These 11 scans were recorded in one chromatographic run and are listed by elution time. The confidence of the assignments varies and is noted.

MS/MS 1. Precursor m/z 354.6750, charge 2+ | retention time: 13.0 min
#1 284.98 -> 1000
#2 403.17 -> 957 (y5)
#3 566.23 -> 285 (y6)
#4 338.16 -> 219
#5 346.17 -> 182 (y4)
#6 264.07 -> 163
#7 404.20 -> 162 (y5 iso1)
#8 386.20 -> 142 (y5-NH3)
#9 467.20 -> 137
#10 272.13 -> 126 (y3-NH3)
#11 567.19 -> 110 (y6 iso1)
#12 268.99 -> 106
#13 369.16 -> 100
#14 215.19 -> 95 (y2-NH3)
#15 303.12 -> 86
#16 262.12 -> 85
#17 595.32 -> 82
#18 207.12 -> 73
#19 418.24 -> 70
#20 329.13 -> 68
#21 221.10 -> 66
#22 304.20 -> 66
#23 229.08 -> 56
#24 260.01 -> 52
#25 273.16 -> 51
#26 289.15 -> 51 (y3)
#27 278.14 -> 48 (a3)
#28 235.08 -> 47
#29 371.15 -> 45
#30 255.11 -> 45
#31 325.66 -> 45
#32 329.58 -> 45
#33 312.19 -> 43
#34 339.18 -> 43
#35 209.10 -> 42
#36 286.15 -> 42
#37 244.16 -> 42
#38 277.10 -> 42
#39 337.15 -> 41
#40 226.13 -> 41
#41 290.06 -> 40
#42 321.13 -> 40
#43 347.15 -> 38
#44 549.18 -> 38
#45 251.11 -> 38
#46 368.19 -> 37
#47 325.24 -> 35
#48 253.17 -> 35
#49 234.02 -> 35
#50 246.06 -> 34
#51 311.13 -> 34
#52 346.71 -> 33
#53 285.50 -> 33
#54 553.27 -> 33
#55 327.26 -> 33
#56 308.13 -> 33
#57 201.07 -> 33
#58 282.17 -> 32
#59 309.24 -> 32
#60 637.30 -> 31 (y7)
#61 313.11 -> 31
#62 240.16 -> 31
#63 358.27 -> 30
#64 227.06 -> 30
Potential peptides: {"AAYGGGGR": 0.90}
Elemental formula: C29H45N11O10
Precursor error: +0.5 ppm
Source protein: Pyruvate carboxylase, mitochondrial (PC, P11498)

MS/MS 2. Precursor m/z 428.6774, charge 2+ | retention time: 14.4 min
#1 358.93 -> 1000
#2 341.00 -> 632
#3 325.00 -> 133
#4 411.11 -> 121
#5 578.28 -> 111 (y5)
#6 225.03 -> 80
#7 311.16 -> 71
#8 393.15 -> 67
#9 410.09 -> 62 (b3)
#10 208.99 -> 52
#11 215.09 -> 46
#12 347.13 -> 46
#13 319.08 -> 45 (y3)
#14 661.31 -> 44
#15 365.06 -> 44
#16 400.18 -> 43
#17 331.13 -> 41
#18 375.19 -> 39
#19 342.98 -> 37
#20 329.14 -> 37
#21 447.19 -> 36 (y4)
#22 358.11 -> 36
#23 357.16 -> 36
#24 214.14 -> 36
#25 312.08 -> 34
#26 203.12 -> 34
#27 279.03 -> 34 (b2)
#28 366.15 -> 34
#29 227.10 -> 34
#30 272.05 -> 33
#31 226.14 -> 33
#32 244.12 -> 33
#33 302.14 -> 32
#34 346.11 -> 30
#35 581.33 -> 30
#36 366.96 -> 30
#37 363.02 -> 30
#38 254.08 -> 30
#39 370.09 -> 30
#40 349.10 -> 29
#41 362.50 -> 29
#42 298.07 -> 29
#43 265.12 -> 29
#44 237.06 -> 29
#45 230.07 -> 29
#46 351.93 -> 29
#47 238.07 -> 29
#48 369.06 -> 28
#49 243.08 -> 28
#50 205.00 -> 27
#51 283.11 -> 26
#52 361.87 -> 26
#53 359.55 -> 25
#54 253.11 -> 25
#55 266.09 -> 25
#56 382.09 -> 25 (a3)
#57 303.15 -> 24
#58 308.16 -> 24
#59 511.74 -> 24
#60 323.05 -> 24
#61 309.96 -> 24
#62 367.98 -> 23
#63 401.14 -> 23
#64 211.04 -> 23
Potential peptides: {"MM[Oxidation]MQSGR": 0.15, "M[Oxidation]MMQSGR": 0.10}
The doubt is over which residue is modified.

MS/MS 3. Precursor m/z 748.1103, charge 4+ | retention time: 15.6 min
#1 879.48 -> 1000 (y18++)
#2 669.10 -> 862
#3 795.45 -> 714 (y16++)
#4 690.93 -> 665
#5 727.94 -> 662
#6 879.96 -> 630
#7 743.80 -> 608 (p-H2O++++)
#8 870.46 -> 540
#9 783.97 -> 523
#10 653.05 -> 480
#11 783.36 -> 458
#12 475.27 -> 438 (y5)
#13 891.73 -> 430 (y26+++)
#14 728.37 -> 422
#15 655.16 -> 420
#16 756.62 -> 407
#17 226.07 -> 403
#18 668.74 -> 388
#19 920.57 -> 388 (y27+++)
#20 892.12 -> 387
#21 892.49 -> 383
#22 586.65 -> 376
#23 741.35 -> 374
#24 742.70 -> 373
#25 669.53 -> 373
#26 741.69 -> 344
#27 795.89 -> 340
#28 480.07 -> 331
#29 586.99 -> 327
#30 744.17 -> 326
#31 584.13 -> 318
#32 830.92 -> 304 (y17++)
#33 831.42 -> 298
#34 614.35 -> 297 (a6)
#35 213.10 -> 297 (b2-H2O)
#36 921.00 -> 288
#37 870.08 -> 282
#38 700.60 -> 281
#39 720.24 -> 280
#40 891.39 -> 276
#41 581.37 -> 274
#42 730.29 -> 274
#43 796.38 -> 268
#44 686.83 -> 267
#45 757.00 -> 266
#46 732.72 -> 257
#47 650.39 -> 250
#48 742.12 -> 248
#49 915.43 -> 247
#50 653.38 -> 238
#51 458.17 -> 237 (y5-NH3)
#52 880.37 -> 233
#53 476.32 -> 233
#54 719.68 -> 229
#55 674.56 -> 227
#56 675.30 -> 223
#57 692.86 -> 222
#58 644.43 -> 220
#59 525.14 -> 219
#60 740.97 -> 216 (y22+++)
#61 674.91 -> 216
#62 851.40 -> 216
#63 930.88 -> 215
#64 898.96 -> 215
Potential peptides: {"ETSPQVKGEEM[Oxidation]PAGKDQEASRGSVPSGSK": 0.90}
Elemental formula: C121H201N37O49S
Precursor error: +0.9 ppm
Source protein: RNA exonuclease 4 (REXO4, Q9GZR2)

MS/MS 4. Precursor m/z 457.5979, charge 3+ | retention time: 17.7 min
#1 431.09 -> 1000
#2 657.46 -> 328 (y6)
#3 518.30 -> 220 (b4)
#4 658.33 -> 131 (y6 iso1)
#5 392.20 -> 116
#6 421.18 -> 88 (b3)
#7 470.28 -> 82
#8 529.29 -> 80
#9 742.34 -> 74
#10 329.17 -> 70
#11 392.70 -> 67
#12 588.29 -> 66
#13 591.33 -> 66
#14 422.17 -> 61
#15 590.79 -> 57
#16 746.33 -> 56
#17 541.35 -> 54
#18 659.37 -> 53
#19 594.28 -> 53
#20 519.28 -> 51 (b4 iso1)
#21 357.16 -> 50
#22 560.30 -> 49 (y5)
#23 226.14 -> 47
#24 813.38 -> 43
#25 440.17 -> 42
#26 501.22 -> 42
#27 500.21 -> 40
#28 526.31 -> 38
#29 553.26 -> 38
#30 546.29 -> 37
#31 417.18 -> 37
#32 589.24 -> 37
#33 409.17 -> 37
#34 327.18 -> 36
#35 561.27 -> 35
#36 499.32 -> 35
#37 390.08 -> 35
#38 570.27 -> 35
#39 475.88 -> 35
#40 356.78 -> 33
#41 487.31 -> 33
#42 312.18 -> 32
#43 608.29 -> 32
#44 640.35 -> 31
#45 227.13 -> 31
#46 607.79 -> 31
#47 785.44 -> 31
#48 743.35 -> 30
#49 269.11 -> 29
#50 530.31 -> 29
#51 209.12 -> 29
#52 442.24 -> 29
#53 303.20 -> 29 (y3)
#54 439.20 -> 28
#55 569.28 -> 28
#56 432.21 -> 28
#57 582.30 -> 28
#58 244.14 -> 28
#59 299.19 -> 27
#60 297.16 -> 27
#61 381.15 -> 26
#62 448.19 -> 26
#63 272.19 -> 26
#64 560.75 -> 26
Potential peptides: {"KYEPPVPTRVGK": 0.25}

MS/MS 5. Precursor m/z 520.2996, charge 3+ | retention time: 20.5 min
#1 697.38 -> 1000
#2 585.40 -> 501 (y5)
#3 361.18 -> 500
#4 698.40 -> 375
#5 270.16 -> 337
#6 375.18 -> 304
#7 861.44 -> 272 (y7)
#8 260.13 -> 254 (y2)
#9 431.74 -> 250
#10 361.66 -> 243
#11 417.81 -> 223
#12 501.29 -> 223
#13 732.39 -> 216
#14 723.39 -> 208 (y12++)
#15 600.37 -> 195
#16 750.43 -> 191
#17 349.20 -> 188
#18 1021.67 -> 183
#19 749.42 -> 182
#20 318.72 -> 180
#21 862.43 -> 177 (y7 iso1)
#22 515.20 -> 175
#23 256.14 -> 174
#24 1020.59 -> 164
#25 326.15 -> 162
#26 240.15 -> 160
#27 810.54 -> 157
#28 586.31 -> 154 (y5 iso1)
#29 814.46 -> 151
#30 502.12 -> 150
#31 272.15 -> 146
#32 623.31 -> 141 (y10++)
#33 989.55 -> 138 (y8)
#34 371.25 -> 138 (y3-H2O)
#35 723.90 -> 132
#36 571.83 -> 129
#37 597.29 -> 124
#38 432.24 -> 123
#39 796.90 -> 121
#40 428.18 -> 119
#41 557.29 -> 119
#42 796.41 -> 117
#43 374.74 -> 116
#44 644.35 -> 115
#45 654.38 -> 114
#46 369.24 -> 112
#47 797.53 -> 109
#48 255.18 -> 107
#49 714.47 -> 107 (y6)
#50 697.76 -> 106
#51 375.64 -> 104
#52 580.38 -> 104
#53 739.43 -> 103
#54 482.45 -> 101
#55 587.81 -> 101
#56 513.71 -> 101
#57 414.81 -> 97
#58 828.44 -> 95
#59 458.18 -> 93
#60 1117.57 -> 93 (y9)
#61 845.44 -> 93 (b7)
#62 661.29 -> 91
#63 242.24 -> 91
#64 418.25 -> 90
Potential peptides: {"LAEKKQFEPVEIK": 0.98}
Elemental formula: C72H119N17O21
Precursor error: +0.2 ppm
Source protein: Protein SPT2 homolog (SPTY2D1, Q68D10)

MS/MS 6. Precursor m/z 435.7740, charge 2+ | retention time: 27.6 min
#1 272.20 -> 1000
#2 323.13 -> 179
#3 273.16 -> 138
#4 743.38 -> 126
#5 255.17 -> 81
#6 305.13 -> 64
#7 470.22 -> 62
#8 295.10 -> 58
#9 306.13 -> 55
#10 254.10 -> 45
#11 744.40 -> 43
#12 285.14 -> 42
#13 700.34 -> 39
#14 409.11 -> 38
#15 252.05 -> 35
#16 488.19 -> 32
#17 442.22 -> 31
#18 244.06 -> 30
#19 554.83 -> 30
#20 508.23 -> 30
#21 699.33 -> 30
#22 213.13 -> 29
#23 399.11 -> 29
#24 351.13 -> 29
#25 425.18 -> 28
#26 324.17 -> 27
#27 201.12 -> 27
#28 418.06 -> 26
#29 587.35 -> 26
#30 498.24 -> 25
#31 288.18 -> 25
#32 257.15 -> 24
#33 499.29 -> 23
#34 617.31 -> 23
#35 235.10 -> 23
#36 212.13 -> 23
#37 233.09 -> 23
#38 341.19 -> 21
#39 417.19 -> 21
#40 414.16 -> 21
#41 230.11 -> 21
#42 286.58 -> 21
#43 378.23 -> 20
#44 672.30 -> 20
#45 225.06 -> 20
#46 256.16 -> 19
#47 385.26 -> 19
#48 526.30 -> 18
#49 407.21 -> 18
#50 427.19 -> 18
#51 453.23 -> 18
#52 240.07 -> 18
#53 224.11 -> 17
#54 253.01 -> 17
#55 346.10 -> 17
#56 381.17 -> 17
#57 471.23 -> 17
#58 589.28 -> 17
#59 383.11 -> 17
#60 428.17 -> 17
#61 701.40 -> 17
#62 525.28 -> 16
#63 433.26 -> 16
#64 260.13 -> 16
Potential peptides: no peptide assigned

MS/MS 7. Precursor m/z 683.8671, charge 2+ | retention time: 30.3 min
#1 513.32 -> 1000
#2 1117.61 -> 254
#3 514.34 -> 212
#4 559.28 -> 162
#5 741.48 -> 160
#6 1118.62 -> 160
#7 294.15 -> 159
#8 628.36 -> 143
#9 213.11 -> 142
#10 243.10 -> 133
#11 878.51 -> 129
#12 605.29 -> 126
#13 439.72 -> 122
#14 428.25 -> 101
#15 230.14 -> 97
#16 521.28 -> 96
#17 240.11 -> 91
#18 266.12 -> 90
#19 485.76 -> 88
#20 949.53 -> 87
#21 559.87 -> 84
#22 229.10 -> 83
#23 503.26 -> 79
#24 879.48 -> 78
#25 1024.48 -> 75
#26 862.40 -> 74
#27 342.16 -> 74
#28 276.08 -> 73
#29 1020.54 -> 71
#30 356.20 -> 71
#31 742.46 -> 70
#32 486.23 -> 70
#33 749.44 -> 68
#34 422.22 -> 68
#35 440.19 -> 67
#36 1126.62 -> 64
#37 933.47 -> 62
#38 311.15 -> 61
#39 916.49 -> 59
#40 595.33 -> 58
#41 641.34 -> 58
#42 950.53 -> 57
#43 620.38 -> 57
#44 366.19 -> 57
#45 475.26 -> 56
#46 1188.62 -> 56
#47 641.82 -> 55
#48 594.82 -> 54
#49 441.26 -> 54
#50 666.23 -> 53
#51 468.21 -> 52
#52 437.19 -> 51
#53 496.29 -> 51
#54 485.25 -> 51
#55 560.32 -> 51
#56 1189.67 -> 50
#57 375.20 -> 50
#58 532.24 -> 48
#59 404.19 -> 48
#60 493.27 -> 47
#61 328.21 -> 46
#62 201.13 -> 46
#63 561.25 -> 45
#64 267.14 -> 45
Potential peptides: unassigned

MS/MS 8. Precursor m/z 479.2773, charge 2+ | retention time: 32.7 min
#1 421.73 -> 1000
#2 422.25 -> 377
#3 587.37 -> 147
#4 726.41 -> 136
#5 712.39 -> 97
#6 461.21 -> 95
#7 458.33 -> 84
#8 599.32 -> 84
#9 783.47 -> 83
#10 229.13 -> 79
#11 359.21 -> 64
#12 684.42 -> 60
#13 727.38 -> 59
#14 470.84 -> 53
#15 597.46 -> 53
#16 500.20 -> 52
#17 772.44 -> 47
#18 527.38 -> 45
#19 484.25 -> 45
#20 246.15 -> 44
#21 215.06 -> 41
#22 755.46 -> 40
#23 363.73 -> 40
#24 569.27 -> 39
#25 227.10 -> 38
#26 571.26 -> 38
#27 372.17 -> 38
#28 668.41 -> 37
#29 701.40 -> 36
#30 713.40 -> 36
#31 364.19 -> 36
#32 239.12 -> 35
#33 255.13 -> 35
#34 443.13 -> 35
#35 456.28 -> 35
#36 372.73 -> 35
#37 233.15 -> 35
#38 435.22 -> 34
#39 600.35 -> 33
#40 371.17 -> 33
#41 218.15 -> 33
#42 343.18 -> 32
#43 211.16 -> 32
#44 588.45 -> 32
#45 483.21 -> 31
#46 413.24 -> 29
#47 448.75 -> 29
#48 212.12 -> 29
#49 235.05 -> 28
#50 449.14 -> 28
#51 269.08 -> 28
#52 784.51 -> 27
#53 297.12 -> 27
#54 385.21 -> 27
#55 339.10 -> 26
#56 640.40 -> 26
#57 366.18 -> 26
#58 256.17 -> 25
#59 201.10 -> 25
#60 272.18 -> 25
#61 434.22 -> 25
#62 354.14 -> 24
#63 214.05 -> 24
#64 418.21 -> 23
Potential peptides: unassigned

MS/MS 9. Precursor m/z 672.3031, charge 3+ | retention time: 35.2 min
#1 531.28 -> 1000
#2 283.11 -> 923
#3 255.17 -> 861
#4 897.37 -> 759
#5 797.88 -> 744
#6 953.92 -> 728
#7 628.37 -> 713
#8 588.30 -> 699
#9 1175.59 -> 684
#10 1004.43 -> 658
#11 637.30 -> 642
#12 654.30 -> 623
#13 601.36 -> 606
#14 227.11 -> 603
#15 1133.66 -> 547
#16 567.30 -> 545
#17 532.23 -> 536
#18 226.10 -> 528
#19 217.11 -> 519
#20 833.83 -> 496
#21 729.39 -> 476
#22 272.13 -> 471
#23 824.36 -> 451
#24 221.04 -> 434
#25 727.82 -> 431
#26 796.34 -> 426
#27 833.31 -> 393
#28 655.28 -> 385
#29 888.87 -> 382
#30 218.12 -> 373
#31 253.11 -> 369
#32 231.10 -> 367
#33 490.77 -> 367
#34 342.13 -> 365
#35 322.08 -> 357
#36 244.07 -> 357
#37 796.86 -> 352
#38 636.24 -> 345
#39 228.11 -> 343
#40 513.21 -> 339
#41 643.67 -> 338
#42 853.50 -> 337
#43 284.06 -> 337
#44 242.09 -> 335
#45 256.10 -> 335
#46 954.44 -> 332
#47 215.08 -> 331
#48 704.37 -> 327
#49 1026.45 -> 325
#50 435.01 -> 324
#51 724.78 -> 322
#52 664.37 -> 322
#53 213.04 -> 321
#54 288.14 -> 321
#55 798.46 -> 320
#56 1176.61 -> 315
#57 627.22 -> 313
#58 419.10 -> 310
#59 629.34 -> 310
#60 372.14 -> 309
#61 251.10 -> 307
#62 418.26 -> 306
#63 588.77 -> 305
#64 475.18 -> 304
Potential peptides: unknown

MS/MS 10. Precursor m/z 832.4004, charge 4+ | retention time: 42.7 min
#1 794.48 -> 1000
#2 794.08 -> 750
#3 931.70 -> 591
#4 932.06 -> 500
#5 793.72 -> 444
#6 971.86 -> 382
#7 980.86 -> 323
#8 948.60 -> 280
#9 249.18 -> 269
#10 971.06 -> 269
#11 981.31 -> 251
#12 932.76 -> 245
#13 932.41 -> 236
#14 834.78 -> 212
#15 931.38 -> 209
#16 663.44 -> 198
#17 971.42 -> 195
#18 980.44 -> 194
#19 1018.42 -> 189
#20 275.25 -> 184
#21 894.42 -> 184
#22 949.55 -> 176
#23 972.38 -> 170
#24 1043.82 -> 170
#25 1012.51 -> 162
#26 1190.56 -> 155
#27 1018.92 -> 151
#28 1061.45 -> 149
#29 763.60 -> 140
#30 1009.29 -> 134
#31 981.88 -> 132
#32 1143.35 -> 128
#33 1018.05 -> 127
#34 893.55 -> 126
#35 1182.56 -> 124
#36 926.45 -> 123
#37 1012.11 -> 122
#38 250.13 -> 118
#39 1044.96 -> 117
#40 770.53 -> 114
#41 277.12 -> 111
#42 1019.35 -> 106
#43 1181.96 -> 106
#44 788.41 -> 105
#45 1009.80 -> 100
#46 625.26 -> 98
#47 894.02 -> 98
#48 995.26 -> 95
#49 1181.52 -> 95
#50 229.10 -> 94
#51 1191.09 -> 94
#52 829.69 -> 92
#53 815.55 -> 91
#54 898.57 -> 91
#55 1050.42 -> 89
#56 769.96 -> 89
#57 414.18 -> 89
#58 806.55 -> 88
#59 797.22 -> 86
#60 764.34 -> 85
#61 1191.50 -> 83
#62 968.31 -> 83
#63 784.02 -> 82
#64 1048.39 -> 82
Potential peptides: unidentified

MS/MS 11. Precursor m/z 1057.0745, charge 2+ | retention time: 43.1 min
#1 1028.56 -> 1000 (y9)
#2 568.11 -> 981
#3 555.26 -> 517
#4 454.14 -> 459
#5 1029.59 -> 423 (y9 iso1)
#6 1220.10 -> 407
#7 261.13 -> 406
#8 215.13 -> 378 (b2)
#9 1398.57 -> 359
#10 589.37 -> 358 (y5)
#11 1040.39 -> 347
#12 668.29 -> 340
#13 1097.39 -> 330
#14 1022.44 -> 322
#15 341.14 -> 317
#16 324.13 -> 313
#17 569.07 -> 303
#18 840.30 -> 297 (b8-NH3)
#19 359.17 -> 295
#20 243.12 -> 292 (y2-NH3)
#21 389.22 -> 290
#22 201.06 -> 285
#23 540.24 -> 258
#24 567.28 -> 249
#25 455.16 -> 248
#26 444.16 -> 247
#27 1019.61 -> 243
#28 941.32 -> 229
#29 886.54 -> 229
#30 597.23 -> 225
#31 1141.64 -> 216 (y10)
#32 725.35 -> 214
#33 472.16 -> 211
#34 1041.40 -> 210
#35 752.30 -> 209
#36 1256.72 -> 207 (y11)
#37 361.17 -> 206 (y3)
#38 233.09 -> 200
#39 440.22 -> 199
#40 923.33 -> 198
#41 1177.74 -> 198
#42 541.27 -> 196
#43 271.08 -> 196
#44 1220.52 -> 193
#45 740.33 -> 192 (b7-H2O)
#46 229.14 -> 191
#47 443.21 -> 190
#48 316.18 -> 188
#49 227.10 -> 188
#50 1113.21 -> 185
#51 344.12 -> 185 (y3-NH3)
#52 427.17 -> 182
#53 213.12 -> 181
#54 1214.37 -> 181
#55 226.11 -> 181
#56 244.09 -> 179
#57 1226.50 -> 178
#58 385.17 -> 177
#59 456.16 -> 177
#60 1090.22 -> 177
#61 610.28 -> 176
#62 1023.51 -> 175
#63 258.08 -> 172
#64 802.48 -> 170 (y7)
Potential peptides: {"TILSNQTVDIPENVDITLK": 0.90}
Elemental formula: C92H157N23O33
Precursor error: +1.4 ppm
Source protein: Large ribosomal subunit protein uL6 (RPL9, P32969)

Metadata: Source organism: Homo sapiens. Digestion protease: trypsin. For these measurements the instrument was LTQ Orbitrap and fragmentation was done by HCD. Fragments were measured at unit resolution, so match them within 0.5 m/z.